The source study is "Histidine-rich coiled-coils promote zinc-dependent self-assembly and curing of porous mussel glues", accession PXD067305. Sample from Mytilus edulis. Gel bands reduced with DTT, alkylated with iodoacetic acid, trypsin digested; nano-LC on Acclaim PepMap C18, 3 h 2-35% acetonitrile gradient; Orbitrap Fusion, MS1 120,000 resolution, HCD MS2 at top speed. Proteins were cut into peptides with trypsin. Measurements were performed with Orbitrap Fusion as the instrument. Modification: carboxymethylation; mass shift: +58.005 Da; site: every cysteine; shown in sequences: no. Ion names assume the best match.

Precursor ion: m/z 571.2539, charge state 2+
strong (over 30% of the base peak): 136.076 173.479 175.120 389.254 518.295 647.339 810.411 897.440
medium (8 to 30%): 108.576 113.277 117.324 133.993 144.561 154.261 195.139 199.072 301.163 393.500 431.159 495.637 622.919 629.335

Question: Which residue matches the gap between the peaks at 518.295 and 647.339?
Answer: The gap equals 129.044 and corresponds to glutamate (E), which has a residue mass of 129.043.

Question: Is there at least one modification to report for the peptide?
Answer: None.

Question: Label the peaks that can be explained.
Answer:
* 175.120 = y(1) +R
* 389.254 = y(3) +TI
* 518.295 = y(4) +E
* 647.339 = y(5) +E
* 810.411 = y(6) +Y
* 897.440 = y(7) +S
* 629.335 = y(5)-H2O
* 136.076 = imm. Y

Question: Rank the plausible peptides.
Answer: EDSYEETIR (very high, 99%)

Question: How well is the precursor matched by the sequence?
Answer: Calculated m/z 571.2540 implies an error of -0.2 ppm.

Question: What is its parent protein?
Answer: Tropomyosin (Q25457), residues 218 to 226 (not unique: other genes encoding it, 1).

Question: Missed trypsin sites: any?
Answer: The peptide contains none.

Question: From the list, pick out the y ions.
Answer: y1, y3, y4, y5, y6 and y7.